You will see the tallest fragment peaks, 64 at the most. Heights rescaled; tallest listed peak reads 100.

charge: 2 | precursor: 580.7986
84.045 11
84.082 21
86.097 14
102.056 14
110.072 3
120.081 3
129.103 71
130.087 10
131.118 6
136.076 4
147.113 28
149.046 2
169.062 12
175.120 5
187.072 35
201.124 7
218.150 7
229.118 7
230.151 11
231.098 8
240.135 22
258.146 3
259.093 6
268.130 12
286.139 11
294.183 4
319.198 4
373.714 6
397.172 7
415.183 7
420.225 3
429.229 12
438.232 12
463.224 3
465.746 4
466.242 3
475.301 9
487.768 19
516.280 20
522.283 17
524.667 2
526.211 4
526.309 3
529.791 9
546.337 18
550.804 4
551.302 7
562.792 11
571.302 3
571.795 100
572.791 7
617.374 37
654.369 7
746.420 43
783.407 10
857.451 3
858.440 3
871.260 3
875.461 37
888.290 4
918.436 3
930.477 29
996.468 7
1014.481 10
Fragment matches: precursor-H2O(2+) 571.795; y1-H2O 129.103; y7 746.420; y8 875.461; y6 617.374; b2 187.072; y1 147.113; K-NH3 immonium 84.082; y10(2+) 516.280; y9(2+) 487.768; y5 546.337; a1 102.056; b3-H2O 268.130; y8(2+) 438.232; y8-H2O(2+) 429.229; b2-H2O 169.062; b3 286.139; E-H2O immonium 84.045; y1-NH3 130.087; b10 1014.481; y4 475.301; int. EE-CO 231.098; b4 415.183; y2-NH3 201.124; y2 218.150; b4-H2O 397.172; int. VE 229.118; b10-H2O 996.468; int. EE 259.093; y7(2+) 373.714; y3 319.198; b5-H2O 526.211; y8-H2O 857.451; y8-NH3 858.440; a3 258.146; b9-H2O(2+) 463.224
First choice: EGVEEAARTAK
Est. probability: 0.99
Calculated monoisotopic mass: 1159.5833 Da
Matched intensity: 76%
Cleavages seen: 10 of 10
Protein match: Mitochondrial import inner membrane translocase subunit TIM44 (Timm44, O35857)
Protein positions: 147-157
Order not shown by the fragments: none

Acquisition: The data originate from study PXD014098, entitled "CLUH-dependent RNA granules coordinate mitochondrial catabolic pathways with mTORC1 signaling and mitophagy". The sample is from Mus musculus. Experimental condition: material: primary hepatocytes; genotype: liver-specific Cluh knockout. enzyme=trypsin. Spectra from Q Exactive, fragmentation method HCD.